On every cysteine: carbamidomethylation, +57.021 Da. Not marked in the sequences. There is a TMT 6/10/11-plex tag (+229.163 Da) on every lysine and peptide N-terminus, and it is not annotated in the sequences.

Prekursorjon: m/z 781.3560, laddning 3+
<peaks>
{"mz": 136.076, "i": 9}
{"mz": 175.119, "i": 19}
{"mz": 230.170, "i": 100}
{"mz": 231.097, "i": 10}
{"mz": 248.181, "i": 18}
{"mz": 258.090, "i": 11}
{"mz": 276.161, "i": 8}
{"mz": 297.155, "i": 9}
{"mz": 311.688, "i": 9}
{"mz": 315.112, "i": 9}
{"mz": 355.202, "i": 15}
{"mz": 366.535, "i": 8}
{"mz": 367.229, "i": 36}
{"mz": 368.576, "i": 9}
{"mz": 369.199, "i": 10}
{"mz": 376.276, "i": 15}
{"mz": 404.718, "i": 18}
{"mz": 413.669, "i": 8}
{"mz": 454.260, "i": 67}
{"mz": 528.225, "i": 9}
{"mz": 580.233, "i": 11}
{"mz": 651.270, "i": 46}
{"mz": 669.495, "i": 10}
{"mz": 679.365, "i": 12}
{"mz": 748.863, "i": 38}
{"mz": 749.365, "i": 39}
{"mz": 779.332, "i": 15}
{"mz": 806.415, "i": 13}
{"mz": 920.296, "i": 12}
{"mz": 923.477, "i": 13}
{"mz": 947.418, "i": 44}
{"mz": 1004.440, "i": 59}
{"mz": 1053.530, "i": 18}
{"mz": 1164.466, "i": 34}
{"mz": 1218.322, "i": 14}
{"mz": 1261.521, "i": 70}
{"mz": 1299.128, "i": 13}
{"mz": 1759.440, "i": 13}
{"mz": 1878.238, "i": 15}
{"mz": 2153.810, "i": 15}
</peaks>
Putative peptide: HSPWADGTPCGPAQACMGGR, probability 0.99
Chemical formula: C94[13C]4H149N30[15N]O30S3; Mass error: +4.6 ppm; Intensity explained: 64%; Cleavages seen: 13 of 19; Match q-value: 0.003; From protein: A disintegrin and metalloproteinase with thrombospondin motifs 4 (ADAMTS4, O75173); Location: 486-505; Observed mass: 2341.046 Da
Fragment matches:
<peaks>
{"mz": 136.076, "i": 9} (unassigned)
{"mz": 175.119, "i": 19} (y1)
{"mz": 230.170, "i": 100} (cleaved tag)
{"mz": 231.097, "i": 10} (unassigned)
{"mz": 248.181, "i": 18} (unassigned)
{"mz": 258.090, "i": 11} (internal-PC)
{"mz": 276.161, "i": 8} (b3^2)
{"mz": 297.155, "i": 9} (internal-PAQ)
{"mz": 311.688, "i": 9} (unassigned)
{"mz": 315.112, "i": 9} (internal-PCG)
{"mz": 355.202, "i": 15} (unassigned)
{"mz": 366.535, "i": 8} (unassigned)
{"mz": 367.229, "i": 36} (b1)
{"mz": 368.576, "i": 9} (unassigned)
{"mz": 369.199, "i": 10} (b4^2)
{"mz": 376.276, "i": 15} (unassigned)
{"mz": 404.718, "i": 18} (b5^2)
{"mz": 413.669, "i": 8} (unassigned)
{"mz": 454.260, "i": 67} (b2)
{"mz": 528.225, "i": 9} (internal-PAQAC)
{"mz": 580.233, "i": 11} (y5)
{"mz": 651.270, "i": 46} (y6)
{"mz": 669.495, "i": 10} (unassigned)
{"mz": 679.365, "i": 12} (unassigned)
{"mz": 748.863, "i": 38} (unassigned)
{"mz": 749.365, "i": 39} (unassigned)
{"mz": 779.332, "i": 15} (y7)
{"mz": 806.415, "i": 13} (unassigned)
{"mz": 920.296, "i": 12} (unassigned)
{"mz": 923.477, "i": 13} (unassigned)
{"mz": 947.418, "i": 44} (y9)
{"mz": 1004.440, "i": 59} (y10)
{"mz": 1053.530, "i": 18} (unassigned)
{"mz": 1164.466, "i": 34} (y11)
{"mz": 1218.322, "i": 14} (unassigned)
{"mz": 1261.521, "i": 70} (y12)
{"mz": 1299.128, "i": 13} (unassigned)
{"mz": 1759.440, "i": 13} (unassigned)
{"mz": 1878.238, "i": 15} (unassigned)
{"mz": 2153.810, "i": 15} (unassigned)
</peaks>

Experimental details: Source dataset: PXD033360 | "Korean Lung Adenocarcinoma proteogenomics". The biological material was derived from Homo sapiens. Sample details: material: lung tissue; clinical group: never-smoker lung adenocarcinoma without EGFR or ALK alteration; extract: tryptic peptides, high-pH reversed-phase fraction, global proteome; fraction: 10. Digestion: trypsin. Instrument = Q Exactive; fragmentation = HCD.